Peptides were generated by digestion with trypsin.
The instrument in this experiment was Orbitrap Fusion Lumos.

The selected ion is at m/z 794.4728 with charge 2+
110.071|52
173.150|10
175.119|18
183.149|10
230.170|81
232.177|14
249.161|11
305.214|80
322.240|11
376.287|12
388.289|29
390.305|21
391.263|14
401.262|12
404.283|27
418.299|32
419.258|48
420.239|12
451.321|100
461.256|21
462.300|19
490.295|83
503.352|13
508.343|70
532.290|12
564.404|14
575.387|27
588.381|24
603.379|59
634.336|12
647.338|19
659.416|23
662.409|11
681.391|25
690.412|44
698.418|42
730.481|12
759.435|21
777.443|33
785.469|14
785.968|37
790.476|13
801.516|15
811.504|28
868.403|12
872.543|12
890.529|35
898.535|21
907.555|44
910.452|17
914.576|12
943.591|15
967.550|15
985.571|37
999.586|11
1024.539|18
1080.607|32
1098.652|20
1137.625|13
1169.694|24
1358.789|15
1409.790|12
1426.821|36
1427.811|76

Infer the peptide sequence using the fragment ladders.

In neutral form, the 2+ precursor at m/z 794.4728 has a mass of 1586.931 Da.

From the C-terminus, the y series, with water plus one proton (19.018) as its origin:
y1 451.321: +432.303 = K(+304.21)
y2 508.343: +57.022 = G
y3 698.418: +190.075 = W(+3.99)
y4 811.504: +113.086 = L/I
y5 898.535: +87.031 = S
y6 985.571: +87.036 = S
y7 1098.652: +113.081 = L/I
y8 1169.694: +71.042 = A
From the last y ion up to MH+: 418.24 = N with the terminal +304.21

b series from the N-terminal end, starting value H+ (1.007):
b1 419.258: +418.251 = N with the terminal +304.21
b2 490.295: +71.037 = A
b3 603.379: +113.084 = L/I
b4 690.412: +87.033 = S
b5 777.443: +87.031 = S
b6 890.529: +113.086 = L/I
b7 1080.607: +190.078 = W(+3.99)
b8 1137.625: +57.018 = G
Last b ion to whole peptide (MH+, less water): 432.30 = K(+304.21)

For the matched peptide, [+304.2071]-NALSSLW[+3.9949]GK[+304.2071], the calculated mass is 1586.928 Da. The mass differences alone cannot distinguish L from I.

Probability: 0.90
Ions assigned: 305.214 is intact tag; 391.263 is a1; 419.258 is b1; 451.321 is y1; 462.300 is a2; 490.295 is b2; 508.343 is y2; 575.387 is a3; 603.379 is b3; 681.391 is y3-NH3; 690.412 is b4; 698.418 is y3; 759.435 is b5-H2O; 777.443 is b5; 785.469 is prec-H2O++; 811.504 is y4; 890.529 is b6; 898.535 is y5; 967.550 is y6-H2O; 985.571 is y6; 1080.607 is b7; 1098.652 is y7; 1137.625 is b8; 1169.694 is y8